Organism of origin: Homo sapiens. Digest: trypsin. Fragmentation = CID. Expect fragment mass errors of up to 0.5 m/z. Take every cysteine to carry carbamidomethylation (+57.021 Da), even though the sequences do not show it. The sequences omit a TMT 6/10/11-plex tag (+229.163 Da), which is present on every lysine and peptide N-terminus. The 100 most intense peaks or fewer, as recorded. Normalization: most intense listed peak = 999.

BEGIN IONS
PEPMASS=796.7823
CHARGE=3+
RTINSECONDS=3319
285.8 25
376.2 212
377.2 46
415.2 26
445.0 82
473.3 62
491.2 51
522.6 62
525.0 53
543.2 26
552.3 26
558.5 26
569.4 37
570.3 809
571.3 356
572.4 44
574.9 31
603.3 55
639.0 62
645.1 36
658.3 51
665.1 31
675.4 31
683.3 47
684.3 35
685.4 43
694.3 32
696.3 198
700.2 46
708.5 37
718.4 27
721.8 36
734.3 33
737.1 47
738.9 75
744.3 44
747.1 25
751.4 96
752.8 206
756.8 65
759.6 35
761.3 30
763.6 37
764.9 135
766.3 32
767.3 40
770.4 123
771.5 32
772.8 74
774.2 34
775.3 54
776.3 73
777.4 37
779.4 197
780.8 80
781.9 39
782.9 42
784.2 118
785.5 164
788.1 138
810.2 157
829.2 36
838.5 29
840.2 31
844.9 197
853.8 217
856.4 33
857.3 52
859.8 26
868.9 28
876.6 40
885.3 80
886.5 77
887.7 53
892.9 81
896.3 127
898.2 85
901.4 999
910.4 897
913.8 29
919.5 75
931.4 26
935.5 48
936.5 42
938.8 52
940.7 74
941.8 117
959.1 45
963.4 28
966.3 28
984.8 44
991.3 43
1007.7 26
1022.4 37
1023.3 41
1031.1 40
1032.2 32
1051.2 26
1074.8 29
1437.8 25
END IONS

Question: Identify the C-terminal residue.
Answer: K (lysine).

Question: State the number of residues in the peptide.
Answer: The peptide is 18 residues long.

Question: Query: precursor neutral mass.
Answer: Computed: 2387.325 Da. Method: (m/z − 1.00728) × 3.

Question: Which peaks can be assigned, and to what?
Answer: 376.2 y1, 473.3 y2, 570.3 y3, 683.3 y4, 770.4 y5, 885.3 y6, 784.2 y12^2, 935.5 b7, 696.3 b11^2, 752.8 b12^2, 810.2 b13^2, 910.4 b15^2, 844.9 b14-NH3^2 or b14-H2O^2, 853.8 b14^2 or y14-H2O^2, 901.4 b15-H2O^2 or b15-NH3^2, 377.2 y1 isotope, 571.3 y3 isotope, 771.5 y5 isotope

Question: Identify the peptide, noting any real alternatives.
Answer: SPNHGVNLVENLDSLPPK (prob. 99%)